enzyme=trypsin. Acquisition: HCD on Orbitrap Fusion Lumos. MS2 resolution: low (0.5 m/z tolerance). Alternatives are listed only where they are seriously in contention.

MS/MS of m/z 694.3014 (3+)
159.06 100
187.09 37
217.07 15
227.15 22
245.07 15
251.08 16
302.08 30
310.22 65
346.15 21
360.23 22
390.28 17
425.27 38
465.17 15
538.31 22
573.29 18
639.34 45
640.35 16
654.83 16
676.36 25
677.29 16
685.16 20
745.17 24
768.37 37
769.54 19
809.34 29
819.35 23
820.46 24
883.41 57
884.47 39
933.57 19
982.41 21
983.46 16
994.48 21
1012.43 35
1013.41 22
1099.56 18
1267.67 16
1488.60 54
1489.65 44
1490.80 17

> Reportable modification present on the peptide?
Modifications to report: none.

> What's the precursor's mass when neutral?
That works out to 2079.882 Da: (m/z − 1.00728) × 3.

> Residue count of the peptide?
17 amino acid residues.

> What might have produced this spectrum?
DADYKPEYSEDETIDYK
Probability correct: 0.99

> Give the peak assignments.
mz,ion
159.06,a2
310.22,y2
883.41,y7
1488.60,y12
639.34,y5
1489.65,y12 M+1
884.47,y7 M+1
425.27,y3
768.37,y6
187.09,b2
1012.43,y8
302.08,b3
809.34,y13^2
745.17,y12^2
819.35,b7
538.31,y4
1013.41,y8 M+1
346.15,b6^2
982.41,b8
994.48,y8-18
769.54,y6 M+1
1099.56,y9
640.35,y5 M+1
465.17,b4

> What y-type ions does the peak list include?
y2, y3, y4, y5, y6, y7, y8, y9, y12 and y13.